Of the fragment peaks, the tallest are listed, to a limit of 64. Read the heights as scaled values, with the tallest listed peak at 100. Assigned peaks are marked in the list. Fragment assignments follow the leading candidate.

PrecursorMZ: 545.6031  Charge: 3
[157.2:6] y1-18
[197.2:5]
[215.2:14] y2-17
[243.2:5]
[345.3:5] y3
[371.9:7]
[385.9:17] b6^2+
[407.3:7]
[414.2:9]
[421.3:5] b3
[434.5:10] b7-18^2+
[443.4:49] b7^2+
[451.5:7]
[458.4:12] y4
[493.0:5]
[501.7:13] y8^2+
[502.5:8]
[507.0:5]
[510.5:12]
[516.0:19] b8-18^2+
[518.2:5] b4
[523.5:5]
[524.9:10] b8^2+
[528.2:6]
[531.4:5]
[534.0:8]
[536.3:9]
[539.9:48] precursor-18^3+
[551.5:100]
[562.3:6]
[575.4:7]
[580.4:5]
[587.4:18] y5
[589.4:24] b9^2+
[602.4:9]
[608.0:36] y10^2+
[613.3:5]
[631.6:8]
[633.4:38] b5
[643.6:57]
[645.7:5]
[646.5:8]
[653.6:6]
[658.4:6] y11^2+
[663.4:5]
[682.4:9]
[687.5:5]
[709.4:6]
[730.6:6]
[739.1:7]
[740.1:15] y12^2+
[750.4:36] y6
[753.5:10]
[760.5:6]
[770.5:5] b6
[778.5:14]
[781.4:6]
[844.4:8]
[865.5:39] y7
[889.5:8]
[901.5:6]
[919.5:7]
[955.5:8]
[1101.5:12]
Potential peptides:
  RYTPDHDYELLGR: high, 99%
Formula: C72H107N21O23; Monoisotopic mass: 1633.7849 Da; Precursor error: +1.6 ppm; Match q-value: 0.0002; Precursor neutral mass: 1633.787 Da; Order not shown by the fragments: L11-R13

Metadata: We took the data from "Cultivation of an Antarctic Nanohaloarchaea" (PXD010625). Experimental condition: run type: fraction series; organism: Candidatus Nanohaloarchaeum antarcticus with Halorubrum lacusprofundi (enrichment co-culture); material: cells (whole cell protein extract); extract: SDS-PAGE gel slice, in-gel trypsin digest; fraction: gel slice below 52 kDa. The proteins underwent trypsin digestion. MS/MS acquired on Orbitrap Fusion Lumos. Fragments were measured at unit resolution, so match them within 0.5 m/z.